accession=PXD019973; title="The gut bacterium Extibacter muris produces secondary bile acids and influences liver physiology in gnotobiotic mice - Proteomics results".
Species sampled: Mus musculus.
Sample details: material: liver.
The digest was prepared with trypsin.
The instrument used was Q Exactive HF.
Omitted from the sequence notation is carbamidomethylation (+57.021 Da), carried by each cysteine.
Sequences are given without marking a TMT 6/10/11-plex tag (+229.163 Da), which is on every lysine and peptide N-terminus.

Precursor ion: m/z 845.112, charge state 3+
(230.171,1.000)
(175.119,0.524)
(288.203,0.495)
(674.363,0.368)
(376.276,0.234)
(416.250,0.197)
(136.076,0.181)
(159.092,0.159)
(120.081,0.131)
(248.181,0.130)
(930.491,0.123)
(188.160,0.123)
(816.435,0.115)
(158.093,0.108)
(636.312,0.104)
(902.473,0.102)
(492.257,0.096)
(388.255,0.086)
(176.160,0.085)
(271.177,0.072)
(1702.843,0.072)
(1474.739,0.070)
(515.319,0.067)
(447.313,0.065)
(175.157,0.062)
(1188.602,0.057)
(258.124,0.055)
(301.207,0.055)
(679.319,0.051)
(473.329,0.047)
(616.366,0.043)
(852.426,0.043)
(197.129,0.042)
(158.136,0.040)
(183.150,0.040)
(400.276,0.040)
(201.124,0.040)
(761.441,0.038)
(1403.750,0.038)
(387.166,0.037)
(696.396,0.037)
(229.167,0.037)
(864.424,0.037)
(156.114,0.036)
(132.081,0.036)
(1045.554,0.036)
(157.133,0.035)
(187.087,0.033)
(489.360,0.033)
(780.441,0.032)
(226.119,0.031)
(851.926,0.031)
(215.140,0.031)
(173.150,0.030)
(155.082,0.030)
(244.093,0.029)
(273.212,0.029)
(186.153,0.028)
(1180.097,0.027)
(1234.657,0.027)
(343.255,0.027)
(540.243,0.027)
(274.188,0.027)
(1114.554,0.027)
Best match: WVTYFNKPDIDAWELR with a sodium ion in place of a proton (+21.982 Da) (unlocalised)
How sure: toss-up, 40%
Lower-ranked matches: none close
Ions assigned:
| m/z | ion |
|---|---|
| 175.12 | y1+ |
| 288.20 | y2+ |
| 674.36 | y5+ |
| 902.47 | y7+ |
| 416.25 | b1+ |
| 515.32 | b2+ |
| 616.37 | b3+ |
| 816.44 | b9++ |
| 930.49 | b11++ |
| 158.09 | y1-NH3+ |
| 271.18 | y2-NH3+ |
| 388.26 | a1+ |
| 201.12 | int VT |
| 258.12 | int AW |
| 387.17 | int AWE |
| 120.08 | imm(F) |
| 136.08 | imm(Y) |
| 159.09 | imm(W) |
| 230.17 | intact tag |